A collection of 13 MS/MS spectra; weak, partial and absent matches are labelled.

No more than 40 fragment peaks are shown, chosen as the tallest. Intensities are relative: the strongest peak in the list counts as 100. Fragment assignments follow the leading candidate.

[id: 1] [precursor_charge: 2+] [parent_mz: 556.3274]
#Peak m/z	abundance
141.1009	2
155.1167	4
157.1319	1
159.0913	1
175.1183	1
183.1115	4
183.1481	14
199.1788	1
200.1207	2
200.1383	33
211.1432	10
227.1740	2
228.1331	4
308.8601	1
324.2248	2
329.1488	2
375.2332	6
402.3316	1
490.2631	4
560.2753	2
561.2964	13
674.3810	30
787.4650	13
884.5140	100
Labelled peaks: 175.1183 y1 +R | 375.2332 y3 +VT | 490.2631 y4 +D | 561.2964 y5 +A | 674.3810 y6 +L | 787.4650 y7 +L | 884.5140 y8 +P | 228.1331 b2 +NI | 200.1383 a2 | 183.1481 IP-CO internal | 199.1788 LL-CO internal | 211.1432 IP internal | 227.1740 LL internal | 324.2248 IPL internal
Best candidate: NIPLLADVTR
Chance of being right: 99%
Chemical formula: C49H86N14O15; Bonds covered: 7 of 9; Protein: Peroxiredoxin-2 (PRDX2, P32119); Position in protein: 100-109; Observed mass: 1110.640 Da; Termini: one end was not made by the enzyme

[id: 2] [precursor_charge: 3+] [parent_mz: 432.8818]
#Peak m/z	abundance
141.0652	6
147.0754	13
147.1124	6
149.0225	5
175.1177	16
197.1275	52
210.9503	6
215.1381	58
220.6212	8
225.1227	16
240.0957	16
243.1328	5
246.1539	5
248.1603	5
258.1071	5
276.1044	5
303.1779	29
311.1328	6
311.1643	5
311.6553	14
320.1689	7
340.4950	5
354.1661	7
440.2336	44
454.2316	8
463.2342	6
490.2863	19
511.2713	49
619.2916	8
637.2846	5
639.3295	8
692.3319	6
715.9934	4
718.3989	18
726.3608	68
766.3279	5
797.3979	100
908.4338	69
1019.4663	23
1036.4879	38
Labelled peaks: 175.1177 y1 +R | 246.1539 y2 +A | 303.1779 y3 +G | 440.2336 y4 +H | 220.6212 y4^2 | 511.2713 y5 +A | 639.3295 y6 +Q | 320.1689 y6^2 | 726.3608 y7 +S | 797.3979 y8 +A | 463.2342 y9^2 +Q | 243.1328 b2 +EL | 311.6553 y6-NH3^2 | 908.4338 y9-NH3 | 454.2316 y9-H2O^2 | 1036.4879 y10-H2O | 225.1227 b2-H2O | 354.1661 b3-H2O | 215.1381 a2 | 240.0957 EQ-H2O internal | 258.1071 EQ internal
Best candidate: ELEQASQAHGAR
Chance of being right: 99%
Chemical formula: C52H85N19O20; Bonds covered: 10 of 11; Protein: Nuclear mitotic apparatus protein 1 (NUMA1, Q14980); Position in protein: 484-495; Observed mass: 1295.624 Da; Termini: one end was not made by the enzyme

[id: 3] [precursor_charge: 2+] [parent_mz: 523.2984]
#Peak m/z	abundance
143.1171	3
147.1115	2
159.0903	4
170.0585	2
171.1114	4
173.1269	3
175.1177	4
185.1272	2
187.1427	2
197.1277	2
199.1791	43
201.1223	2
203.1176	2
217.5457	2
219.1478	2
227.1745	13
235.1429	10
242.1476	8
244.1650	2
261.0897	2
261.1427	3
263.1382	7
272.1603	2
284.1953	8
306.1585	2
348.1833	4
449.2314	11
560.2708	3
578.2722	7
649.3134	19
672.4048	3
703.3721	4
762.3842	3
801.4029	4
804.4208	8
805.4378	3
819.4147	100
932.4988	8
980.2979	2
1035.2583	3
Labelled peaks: 147.1115 y1 +K | 348.1833 y4 +GSG | 449.2314 y5 +T | 578.2722 y6 +E | 649.3134 y7 +A | 762.3842 y8 +L | 819.4147 y9 +G | 932.4988 y10 +I | 227.1745 b2 +II | 284.1953 b3 +G | 560.2708 y6-H2O | 801.4029 y9-H2O | 199.1791 a2 | 143.1171 IG-CO internal | 171.1114 IG internal | 185.1272 LA internal | 242.1476 GLA internal
Best candidate: IIGLAETGSGK
Chance of being right: 99%
Chemical formula: C45H80N12O16; Bonds covered: 8 of 10; Protein: Probable ATP-dependent RNA helicase DDX47 (DDX47, Q9H0S4); Position in protein: 64-74; Observed mass: 1044.582 Da; Termini: one end was not made by the enzyme

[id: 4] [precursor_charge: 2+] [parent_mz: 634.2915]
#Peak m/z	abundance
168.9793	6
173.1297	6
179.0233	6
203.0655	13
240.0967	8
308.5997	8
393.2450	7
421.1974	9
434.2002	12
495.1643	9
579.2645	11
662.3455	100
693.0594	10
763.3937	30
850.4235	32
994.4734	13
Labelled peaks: 662.3455 y6 | 763.3937 y7 +T | 850.4235 y8 +S | 994.4734 y10 +GS | 203.0655 b2 +SD
Best candidate: SDAGSSTPTTSTR
Chance of being right: 90%
Chemical formula: C48H82N16O24; Bonds covered: 5 of 12; Protein: SWI/SNF-related matrix-associated actin-dependent regulator of chromatin subfamily A member 4 (SMARCA4, P51532); Position in protein: 1417-1429; Observed mass: 1266.568 Da; Termini: one end was not made by the enzyme

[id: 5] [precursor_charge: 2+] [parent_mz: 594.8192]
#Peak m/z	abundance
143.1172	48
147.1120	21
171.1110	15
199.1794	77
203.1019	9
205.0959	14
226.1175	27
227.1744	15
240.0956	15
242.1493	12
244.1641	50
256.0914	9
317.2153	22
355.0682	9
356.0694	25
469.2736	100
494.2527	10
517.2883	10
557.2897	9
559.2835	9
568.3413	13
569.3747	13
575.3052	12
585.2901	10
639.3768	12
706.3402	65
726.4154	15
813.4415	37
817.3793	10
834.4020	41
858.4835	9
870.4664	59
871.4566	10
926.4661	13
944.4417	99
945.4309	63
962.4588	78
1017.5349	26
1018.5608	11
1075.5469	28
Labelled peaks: 147.1120 y1 +K | 317.2153 y3 +GL | 575.3052 y5 +EE | 706.3402 y6 +M | 834.4020 y7 +Q | 962.4588 y8 +Q | 1075.5469 y9 +L | 227.1744 b2 +LL | 557.2897 y5-H2O | 817.3793 y7-NH3 | 944.4417 y8-H2O | 945.4309 y8-NH3 | 199.1794 a2 | 143.1172 GL-CO internal | 171.1110 GL internal | 242.1493 LQ internal
Best candidate: LLQQMEEGLK
Chance of being right: 99%
Chemical formula: C51H89N13O17S; Bonds covered: 7 of 9; Protein: LanC-like protein 2 (LANCL2, Q9NS86); Position in protein: 84-93; Observed mass: 1187.624 Da; Termini: one end was not made by the enzyme

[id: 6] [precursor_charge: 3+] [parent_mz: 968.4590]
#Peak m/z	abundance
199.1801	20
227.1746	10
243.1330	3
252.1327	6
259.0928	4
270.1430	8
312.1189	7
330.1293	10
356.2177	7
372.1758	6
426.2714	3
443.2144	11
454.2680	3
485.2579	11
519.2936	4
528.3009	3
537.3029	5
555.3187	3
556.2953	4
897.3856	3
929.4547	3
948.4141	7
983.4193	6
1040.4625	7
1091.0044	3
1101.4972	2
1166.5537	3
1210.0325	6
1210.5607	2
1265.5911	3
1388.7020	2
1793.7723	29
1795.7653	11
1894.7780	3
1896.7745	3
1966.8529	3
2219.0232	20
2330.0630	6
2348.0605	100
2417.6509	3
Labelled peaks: 1793.7723 y13 | 897.3856 y13^2 | 1894.7780 y14 +T | 983.4193 y15^2 +A | 2348.0605 y19 | 227.1746 b2 +II | 356.2177 b3 +E | 485.2579 b4 +E | 556.2953 b5 +A | 2330.0630 y19-H2O | 1265.5911 y21-H2O^2 | 199.1801 a2 | 528.3009 a5 | 243.1330 IE internal | 252.1327 PAT-H2O internal | 259.0928 EE internal | 270.1430 PAT internal | 312.1189 EEA-H2O internal | 330.1293 EEA internal | 372.1758 IEE internal | 443.2144 IEEA internal
Best candidate: IIEEAPATIATPAVFEHMEQC(+305.07)AVK
Chance of being right: 35%
Observed mass: 2902.355 Da

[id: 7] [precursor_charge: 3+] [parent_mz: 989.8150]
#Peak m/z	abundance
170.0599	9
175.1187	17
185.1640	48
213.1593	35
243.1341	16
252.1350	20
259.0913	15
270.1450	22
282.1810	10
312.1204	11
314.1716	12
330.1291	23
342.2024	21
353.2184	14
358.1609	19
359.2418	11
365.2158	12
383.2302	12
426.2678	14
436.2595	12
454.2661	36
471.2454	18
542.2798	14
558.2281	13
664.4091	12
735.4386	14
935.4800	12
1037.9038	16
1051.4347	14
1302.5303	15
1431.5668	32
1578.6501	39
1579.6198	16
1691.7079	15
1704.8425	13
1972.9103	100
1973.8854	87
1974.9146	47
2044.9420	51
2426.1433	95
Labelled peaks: 175.1187 y1 +R | 359.2418 y3 +AI | 1302.5303 y8 | 1431.5668 y9 +E | 1578.6501 y10 +F | 1691.7079 y11 +I | 1972.9103 y14 +PLA | 2426.1433 y19 | 213.1593 b2 +IV | 342.2024 b3 +E | 471.2454 b4 +E | 542.2798 b5 +A | 185.1640 a2 | 252.1350 PAT-H2O internal | 259.0913 EE internal | 270.1450 PAT internal | 282.1810 IAP internal | 312.1204 EEA-H2O internal | 330.1291 EEA internal | 353.2184 APLA internal | 358.1609 VEE internal | 383.2302 PATI internal | 454.2661 PATIA internal
Best candidate: IVEEAPATIAPLAIFEFMEQC(+305.07)AIR
Chance of being right: 35%
Observed mass: 2966.423 Da

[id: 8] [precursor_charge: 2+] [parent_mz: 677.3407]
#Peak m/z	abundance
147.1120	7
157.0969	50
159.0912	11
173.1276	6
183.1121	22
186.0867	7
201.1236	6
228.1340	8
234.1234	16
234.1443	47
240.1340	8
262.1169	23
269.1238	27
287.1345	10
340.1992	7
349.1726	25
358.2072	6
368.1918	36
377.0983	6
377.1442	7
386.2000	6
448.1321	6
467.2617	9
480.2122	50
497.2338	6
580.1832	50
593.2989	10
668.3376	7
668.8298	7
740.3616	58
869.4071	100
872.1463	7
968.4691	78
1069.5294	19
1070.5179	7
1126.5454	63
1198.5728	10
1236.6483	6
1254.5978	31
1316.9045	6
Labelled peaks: 147.1120 y1 +K | 234.1443 y2 +S | 349.1726 y3 +D | 480.2122 y4 +M | 593.2989 y5 +I | 740.3616 y6 +F | 869.4071 y7 +E | 968.4691 y8 +V | 1069.5294 y9 +T | 1126.5454 y10 +G | 1254.5978 y12 +GA | 157.0969 b2 +VG | 228.1340 b3 +A | 386.2000 b5 +GT | 368.1918 b5-H2O | 467.2617 b6-H2O | 358.2072 a5 | 668.3376 p-H2O^2 | 668.8298 p-NH3^2 | 173.1276 TV-CO internal | 183.1121 TV-H2O internal | 186.0867 GAG internal | 201.1236 TV internal | 287.1345 GAGT internal
Best candidate: VGAGTVEFIMDSK
Chance of being right: 99%
Chemical formula: C59H96N14O20S; Bonds covered: 12 of 12; Protein: Methylcrotonoyl-CoA carboxylase subunit alpha, mitochondrial (MCCC1, Q96RQ3); Position in protein: 316-328; Observed mass: 1352.667 Da; Termini: one end was not made by the enzyme

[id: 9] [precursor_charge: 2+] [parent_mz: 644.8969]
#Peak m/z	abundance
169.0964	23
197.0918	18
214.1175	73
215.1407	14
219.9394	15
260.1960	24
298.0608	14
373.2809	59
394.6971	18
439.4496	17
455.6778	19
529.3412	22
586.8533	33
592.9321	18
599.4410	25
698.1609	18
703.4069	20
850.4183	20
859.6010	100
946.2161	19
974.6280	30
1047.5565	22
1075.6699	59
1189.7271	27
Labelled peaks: 260.1960 y2 +LK | 373.2809 y3 +L | 599.4410 y5 +LI | 859.6010 y7 +FL | 974.6280 y8 +D | 1075.6699 y9 +T | 1189.7271 y10 +N | 214.1175 b2 +VN | 529.3412 y9-H2O^2 | 586.8533 y10-NH3^2 | 197.0918 b2-NH3
Best candidate: VNTDFLLILLK
Chance of being right: 99%
Chemical formula: C62H105N13O16; Bonds covered: 7 of 10; Protein: ATP-dependent RNA helicase DHX30 (DHX30, Q7L2E3); Position in protein: 566-576; Observed mass: 1287.779 Da; Termini: one end was not made by the enzyme

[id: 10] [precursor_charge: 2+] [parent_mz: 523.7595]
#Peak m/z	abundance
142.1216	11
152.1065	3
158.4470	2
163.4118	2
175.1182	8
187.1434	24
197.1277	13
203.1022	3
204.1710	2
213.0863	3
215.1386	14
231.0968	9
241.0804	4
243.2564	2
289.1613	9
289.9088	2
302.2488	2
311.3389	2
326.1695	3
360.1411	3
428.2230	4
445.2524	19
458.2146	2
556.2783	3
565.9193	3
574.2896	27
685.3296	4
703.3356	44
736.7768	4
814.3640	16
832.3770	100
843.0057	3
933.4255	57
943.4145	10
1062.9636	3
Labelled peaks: 175.1182 y1 +R | 289.1613 y2 +N | 445.2524 y3 +K(+27.99) | 574.2896 y4 +E | 703.3356 y5 +E | 832.3770 y6 +E | 933.4255 y7 +T | 215.1386 b2 +LT | 428.2230 y3-NH3 | 556.2783 y4-H2O | 685.3296 y5-H2O | 814.3640 y6-H2O | 458.2146 y7-H2O^2 | 197.1277 b2-H2O | 326.1695 b3-H2O | 187.1434 a2 | 203.1022 TE-CO internal | 213.0863 TE-H2O internal | 231.0968 TE internal | 360.1411 TEE internal
Best candidate: LTEEEK(+27.99)NR
Chance of being right: 90%
Chemical formula: C42H71N13O18; Bonds covered: 7 of 7; Protein: Alpha-S2-casein (CSN1S2, P02663); Position in protein: 168-175; Observed mass: 1045.504 Da

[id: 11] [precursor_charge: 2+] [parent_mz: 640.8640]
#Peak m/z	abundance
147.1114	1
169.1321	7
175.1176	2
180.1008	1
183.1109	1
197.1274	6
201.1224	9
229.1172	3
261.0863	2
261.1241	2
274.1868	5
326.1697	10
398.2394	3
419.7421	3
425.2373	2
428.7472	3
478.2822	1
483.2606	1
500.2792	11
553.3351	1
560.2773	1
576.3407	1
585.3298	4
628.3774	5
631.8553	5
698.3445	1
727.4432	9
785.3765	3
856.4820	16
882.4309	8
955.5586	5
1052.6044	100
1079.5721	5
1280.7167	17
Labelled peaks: none
Best candidate: no reliable match
Observed mass: 1279.713 Da

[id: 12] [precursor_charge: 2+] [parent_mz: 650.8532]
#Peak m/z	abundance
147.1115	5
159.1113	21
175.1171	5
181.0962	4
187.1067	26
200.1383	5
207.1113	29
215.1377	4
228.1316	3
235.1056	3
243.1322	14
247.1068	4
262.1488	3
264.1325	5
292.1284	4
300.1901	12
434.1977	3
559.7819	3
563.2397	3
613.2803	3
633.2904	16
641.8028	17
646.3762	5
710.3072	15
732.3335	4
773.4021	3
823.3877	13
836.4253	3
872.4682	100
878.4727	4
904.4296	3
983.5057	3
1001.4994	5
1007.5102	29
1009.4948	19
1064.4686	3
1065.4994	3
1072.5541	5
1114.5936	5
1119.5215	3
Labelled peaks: 147.1115 y1 +K | 646.3762 y6 | 872.4682 y8 +PE | 1114.5936 y10 +LE | 187.1067 b2 +SV | 300.1901 b3 +L | 983.5057 y9-H2O | 159.1113 a2 | 215.1377 LE-CO internal | 243.1322 LE internal | 613.2803 PEGTVE internal
Best candidate: SVLEPEGTVEIK
Chance of being right: 85%
Chemical formula: C57H97N13O21; Bonds covered: 5 of 11; Protein: Acetyl-CoA carboxylase 1 (ACACA, Q13085); Position in protein: 2116-2127; Observed mass: 1299.692 Da; Termini: one end was not made by the enzyme

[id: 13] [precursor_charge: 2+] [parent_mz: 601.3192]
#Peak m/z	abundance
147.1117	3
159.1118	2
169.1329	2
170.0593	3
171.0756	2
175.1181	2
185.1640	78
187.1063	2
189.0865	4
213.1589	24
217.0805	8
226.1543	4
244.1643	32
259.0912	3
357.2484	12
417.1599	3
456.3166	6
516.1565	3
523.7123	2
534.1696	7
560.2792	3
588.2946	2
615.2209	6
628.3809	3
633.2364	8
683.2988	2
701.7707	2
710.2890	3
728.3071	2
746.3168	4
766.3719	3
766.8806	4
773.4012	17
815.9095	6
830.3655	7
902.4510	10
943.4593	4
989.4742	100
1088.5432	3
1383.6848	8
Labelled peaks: 147.1117 y1 +K | 244.1643 y2 +P | 357.2484 y3 +L | 456.3166 y4 +V | 773.4012 y7 +S(+27.99)SD | 902.4510 y8 +E | 989.4742 y9 +S | 1088.5432 y10 +V | 213.1589 b2 +LV | 746.3168 b7 | 226.1543 y2-H2O | 728.3071 b7-H2O | 185.1640 a2 | 159.1118 VS-CO internal | 187.1063 VS internal | 189.0865 SE-CO internal | 217.0805 SE internal | 417.1599 S(+27.99)SDV internal
Best candidate: LVSES(+27.99)SDVLPK
Chance of being right: 45%
Other candidates: LVSESS(+27.99)DVLPK (45%)
Protein: Keratin, type II cytoskeletal 8 (KRT8, P05787); Position in protein: 473-483; Observed mass: 1200.624 Da

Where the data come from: The sample was obtained from Homo sapiens. The study develops a BioID proximity-labelling design for endogenous p53 in which a T2A-BirA* module is knocked into the TP53 locus and a base editor converts T2A cleavage into a p53-BirA* fusion, giving isogenic control and bait populations. Endogenous-design samples are compared with forced overexpression of p53-BirA* and parental controls by label-free quantification after doxorubicin treatment, in biological triplicate. Cleaved with trypsin. Which instrument? Q Exactive. The software merged each recognised isotope cluster into one peak at charge 1.